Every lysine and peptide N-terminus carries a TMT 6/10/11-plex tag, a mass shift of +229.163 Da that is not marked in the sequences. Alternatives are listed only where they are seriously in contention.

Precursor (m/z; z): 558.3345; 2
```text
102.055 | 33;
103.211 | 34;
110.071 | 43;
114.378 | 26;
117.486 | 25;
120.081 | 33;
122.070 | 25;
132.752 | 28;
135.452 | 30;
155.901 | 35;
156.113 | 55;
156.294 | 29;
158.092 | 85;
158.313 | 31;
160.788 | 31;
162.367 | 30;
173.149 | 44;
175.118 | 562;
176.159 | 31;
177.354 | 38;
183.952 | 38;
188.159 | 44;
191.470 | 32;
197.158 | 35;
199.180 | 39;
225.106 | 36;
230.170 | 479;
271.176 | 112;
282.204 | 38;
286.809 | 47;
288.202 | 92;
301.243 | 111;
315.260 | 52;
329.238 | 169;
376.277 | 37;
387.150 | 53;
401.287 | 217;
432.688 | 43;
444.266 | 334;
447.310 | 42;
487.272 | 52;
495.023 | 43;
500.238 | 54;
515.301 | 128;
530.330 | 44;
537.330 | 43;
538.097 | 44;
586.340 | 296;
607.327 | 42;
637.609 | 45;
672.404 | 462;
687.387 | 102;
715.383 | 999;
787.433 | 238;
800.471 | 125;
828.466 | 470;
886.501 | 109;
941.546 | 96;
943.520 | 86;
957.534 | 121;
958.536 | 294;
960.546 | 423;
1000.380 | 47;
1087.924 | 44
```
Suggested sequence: VDAAELLR
P(correct): 99%
Chemical formula: C46[13C]4H87N12[15N]O15
Backbone bonds with an ion: 7 of 7
Protein: Nucleoporin 160 (A0A8C0MKQ1)
Position in protein: 1332-1339
Protein's organism: Canis lupus
Observed mass: 1114.654 Da
Order not shown by the fragments: none
Labelled peaks: 102.055 = imm. E | 158.092 = y1-17 | 175.118 = y1 | 230.170 = whole tag | 271.176 = y2-17 | 288.202 = y2 | 301.243 = a1 | 329.238 = b1 | 387.150 = internal-DAAE | 401.287 = y3 | 444.266 = b2 | 515.301 = b3 | 530.330 = y4 | 586.340 = b4 | 672.404 = y6 | 687.387 = a5 | 715.383 = b5 | 787.433 = y7 | 800.471 = a6 | 828.466 = b6 | 941.546 = b7

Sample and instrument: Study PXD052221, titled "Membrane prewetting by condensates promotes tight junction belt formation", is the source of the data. Organism of origin: Canis lupus familiaris. The sample: strain: MDCK-II. enzyme=trypsin. Spectrometer: Orbitrap Fusion Lumos.